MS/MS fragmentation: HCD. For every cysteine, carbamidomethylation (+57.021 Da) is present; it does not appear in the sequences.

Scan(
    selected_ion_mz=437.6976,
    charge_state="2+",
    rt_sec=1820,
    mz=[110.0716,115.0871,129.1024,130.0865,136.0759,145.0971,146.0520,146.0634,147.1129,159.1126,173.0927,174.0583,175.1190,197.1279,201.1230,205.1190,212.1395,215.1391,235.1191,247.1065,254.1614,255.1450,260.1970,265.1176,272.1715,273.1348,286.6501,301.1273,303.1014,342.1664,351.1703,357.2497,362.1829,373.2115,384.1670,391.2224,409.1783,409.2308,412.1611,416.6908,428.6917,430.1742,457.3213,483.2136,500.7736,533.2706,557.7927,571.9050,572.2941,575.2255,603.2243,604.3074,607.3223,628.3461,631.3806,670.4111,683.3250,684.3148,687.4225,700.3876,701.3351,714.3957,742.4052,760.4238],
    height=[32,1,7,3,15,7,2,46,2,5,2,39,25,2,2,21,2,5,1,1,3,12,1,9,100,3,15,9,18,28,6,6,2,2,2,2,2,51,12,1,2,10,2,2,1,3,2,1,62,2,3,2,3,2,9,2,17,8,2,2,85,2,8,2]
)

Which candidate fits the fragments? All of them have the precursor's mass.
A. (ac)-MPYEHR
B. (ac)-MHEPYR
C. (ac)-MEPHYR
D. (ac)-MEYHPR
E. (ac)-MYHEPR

Answer: D

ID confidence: firm, 98%
Marked peaks:
- imm(H), 110.07
- imm(Y), 136.08
- a(1), 146.06
- b(1), 174.06
- y(1), 175.12
- int. HP, 235.12
- y(2)-18, 254.16
- y(2)-17, 255.15
- y(2), 272.17
- int. YH-28, 273.13
- y(4)^2+, 286.65
- int. YH, 301.13
- b(2), 303.10
- y(5)-18^2+, 342.17
- y(5)^2+, 351.17
- y(3)-18, 391.22
- y(3), 409.23
- int. EYH-18, 412.16
- precursor-18^2+, 428.69
- int. EYH, 430.17
- y(4), 572.29
- a(4), 575.23
- b(4), 603.22
- y(5)-18, 683.33
- y(5)-17, 684.31
- y(5), 701.34